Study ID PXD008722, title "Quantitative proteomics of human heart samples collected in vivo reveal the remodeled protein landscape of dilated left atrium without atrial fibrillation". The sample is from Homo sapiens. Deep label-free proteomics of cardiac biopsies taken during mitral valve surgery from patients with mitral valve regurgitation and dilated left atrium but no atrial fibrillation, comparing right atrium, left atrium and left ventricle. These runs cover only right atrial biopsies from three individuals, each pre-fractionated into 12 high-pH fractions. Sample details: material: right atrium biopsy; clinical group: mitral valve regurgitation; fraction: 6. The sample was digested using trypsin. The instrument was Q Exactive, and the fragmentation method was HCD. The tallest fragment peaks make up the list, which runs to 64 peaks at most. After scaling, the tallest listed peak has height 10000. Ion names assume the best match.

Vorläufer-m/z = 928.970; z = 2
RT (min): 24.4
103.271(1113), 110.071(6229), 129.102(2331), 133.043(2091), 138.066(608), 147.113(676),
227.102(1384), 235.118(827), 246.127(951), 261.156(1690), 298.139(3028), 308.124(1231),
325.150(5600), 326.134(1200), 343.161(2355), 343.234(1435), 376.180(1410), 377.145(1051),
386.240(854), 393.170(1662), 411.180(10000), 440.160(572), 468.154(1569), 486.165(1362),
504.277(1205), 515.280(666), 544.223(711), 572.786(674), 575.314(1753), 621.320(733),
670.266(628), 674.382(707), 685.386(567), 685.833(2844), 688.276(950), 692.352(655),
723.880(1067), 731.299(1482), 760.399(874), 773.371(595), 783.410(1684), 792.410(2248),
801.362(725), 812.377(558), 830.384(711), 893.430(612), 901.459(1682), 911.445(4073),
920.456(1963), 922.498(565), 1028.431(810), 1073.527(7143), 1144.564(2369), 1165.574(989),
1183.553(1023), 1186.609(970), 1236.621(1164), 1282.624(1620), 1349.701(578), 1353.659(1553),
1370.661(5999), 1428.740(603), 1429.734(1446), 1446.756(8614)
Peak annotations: y(1) 147.113 | y(2) 261.156 | y(3) 376.180 | y(4) 504.277 | y(5) 575.314 | y(6) 674.382 | y(8) 922.498 | y(10) 1165.574 | y(11) 1236.621 | y(12) 1349.701 | y(13) 1446.756 | y(13) 2+ 723.880 | y(14) 2+ 792.410 | b(3) 411.180 | b(5) 621.320 | b(6) 692.352 | b(10) 1183.553 | b(11) 1282.624 | b(12) 1353.659 | y(1)-H2O 129.102 | y(13)-H2O 1428.740 | y(13)-NH3 1429.734 | y(14)-H2O 2+ 783.410 | b(3)-H2O 393.170 | a(1) 133.043 | a(2) 246.127 | precursor-NH3 2+ 920.456 | internal-HP 235.118 | imm H 110.071
Candidate peptides:
1) C(+57.02)LHPLANETFVAKDNK (prob. 99%)
Elemental formula: C81H129N23O25S; Intensity explained: 50%; Bonds covered: 12 of 15; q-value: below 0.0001; Measured neutral mass: 1855.925 Da; Residues whose order the peaks leave open: C1-L2, N7-E8, T9-F10